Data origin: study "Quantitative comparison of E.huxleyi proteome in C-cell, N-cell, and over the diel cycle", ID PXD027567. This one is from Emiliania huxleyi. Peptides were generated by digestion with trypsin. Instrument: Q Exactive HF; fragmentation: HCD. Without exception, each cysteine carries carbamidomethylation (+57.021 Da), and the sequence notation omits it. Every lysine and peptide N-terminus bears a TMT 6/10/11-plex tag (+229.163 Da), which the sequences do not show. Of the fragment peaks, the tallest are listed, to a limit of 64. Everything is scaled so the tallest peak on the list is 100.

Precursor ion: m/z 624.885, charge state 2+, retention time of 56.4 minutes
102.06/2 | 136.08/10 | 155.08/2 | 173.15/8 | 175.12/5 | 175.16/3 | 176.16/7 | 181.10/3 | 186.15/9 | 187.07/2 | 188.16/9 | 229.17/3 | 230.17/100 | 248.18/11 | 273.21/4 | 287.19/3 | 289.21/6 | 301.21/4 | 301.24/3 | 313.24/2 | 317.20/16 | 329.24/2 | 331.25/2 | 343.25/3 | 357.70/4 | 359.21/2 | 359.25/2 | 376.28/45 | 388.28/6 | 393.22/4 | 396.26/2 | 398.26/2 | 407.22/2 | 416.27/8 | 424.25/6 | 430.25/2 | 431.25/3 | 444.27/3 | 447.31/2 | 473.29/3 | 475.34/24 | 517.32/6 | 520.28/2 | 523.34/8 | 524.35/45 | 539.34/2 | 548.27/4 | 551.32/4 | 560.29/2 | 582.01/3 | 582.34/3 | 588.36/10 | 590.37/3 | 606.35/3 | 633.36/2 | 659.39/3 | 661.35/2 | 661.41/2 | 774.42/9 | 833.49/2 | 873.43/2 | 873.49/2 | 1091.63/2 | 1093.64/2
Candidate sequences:
1. SVTAADVK (prob. 0.99)
Modified residues: only the fixed ones | Intensity explained: 54% | Bonds covered: 7 of 7 | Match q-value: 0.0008 | Protein's organism: Emiliania huxleyi | Order taken from the database: none
Annotation: 376.28 is y1, 475.34 is y2, 590.37 is y3, 661.41 is y4, 833.49 is y6, 317.20 is b1, 416.27 is b2, 517.32 is b3, 588.36 is b4, 659.39 is b5, 774.42 is b6, 873.49 is b7, 359.25 is y1-NH3, 398.26 is b2-H2O, 289.21 is a1, 388.28 is a2, 230.17 is intact tag